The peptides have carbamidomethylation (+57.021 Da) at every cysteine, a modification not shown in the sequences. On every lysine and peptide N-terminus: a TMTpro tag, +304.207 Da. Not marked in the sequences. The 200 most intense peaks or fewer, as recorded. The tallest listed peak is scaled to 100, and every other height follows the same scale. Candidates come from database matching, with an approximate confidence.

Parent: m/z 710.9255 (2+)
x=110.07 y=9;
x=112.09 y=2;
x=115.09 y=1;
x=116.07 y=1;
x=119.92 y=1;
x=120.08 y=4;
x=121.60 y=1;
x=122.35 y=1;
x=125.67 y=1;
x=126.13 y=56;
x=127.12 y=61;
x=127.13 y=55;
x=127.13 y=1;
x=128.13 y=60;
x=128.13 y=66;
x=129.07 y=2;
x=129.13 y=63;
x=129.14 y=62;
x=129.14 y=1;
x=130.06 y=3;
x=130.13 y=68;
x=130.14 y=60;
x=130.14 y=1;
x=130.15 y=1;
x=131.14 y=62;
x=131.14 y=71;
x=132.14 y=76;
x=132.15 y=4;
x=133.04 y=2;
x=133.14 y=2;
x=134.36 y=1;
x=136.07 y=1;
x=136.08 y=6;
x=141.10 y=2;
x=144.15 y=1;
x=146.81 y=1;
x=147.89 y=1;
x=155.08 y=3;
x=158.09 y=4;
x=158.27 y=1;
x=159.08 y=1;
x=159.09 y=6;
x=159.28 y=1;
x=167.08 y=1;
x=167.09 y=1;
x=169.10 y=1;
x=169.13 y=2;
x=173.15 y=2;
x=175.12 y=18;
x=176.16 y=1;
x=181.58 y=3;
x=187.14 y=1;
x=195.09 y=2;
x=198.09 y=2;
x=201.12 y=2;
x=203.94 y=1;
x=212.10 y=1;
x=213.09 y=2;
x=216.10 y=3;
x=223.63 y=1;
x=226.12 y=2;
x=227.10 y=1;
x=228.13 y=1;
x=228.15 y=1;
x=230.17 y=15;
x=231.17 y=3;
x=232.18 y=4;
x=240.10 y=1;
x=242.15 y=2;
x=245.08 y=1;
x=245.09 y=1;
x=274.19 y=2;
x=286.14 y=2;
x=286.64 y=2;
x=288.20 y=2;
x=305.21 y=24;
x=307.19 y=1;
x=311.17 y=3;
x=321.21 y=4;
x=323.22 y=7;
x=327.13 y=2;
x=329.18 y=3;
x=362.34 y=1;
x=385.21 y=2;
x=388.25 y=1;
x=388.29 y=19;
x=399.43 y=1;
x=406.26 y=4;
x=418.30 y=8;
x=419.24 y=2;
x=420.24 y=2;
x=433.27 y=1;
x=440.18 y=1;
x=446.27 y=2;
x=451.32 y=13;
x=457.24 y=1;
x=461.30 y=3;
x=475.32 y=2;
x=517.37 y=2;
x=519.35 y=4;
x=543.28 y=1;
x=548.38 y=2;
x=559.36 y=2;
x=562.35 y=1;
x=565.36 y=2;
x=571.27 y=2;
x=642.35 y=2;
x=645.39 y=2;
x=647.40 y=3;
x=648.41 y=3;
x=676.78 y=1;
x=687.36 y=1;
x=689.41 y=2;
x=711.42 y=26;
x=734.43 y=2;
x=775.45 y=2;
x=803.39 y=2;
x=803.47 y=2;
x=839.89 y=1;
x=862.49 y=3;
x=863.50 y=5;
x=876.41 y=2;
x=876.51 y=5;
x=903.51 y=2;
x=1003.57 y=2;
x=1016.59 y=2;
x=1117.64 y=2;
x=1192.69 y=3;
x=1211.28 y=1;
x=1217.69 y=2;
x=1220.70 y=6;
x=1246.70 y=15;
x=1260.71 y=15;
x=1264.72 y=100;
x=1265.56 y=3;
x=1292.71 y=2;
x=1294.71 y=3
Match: TLQSQLATVR 90%
Mods: only the fixed ones
Elemental formula: C55[13C]7H110N16[15N]2O19
Mass error: -0.4 ppm
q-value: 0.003
Protein: Coiled-coil and C2 domain-containing protein 1B (Cc2d1b, Q8BRN9)
Protein positions: 201-210
Neutral mass: 1419.836 Da
Stretches of unproven order: A7-T8
Fragment annotation: 132.14 (reporter); 131.14 (reporter); 130.13 (reporter); 128.13 (reporter); 129.13 (reporter); 129.14 (reporter); 131.14 (reporter); 127.12 (reporter); 128.13 (reporter); 130.14 (reporter); 126.13 (reporter); 127.13 (reporter); 305.21 (cleaved tag); 175.12 (y1); 132.15 (reporter); 406.26 (b1); 158.09 (y1-NH3); 519.35 (b2); 862.49 (b5); 647.40 (b3); 112.09 (R-NH3 immonium); 559.36 (y5); 274.19 (y2); 133.14 (reporter); 446.27 (y4); 734.43 (b4); 129.14 (reporter); 130.15 (reporter); 130.14 (reporter); 127.13 (reporter)

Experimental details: Sample: Mus musculus. Sample details: material: chondrocytes; extract: total protein (unenriched); fraction: 06. Digest: trypsin. MS/MS acquired on Orbitrap Fusion Lumos.